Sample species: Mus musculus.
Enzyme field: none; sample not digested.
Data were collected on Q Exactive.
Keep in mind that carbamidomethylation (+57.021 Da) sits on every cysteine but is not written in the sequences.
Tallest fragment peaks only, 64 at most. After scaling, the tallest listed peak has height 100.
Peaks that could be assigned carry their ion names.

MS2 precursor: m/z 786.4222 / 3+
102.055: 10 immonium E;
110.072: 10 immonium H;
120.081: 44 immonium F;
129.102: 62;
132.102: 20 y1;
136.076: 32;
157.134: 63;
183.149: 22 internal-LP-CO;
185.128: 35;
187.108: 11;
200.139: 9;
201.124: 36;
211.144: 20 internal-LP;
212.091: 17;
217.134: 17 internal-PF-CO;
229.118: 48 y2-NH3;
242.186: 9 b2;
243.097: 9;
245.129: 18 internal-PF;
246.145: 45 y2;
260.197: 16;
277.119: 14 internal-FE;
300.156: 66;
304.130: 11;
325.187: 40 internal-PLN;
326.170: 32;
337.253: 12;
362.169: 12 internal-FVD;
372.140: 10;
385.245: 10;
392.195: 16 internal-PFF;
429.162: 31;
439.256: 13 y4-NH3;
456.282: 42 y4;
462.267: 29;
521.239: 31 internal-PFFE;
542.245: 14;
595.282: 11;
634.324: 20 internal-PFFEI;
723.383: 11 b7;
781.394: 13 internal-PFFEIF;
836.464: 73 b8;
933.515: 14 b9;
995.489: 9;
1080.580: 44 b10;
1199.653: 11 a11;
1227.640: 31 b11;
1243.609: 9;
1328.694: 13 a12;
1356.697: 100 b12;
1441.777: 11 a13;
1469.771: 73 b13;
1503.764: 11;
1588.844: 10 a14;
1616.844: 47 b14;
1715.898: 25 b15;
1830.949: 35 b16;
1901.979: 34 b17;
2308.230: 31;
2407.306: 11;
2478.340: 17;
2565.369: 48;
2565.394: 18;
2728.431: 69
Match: KIHESAGLPFFEIFVDAPLNI - very high
Calculated monoisotopic mass: 2356.2467 Da; Intensity explained: 57%; Bonds covered: 14 of 20; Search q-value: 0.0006; Order not shown by the fragments: K1-I2, H3-G7, P18-L19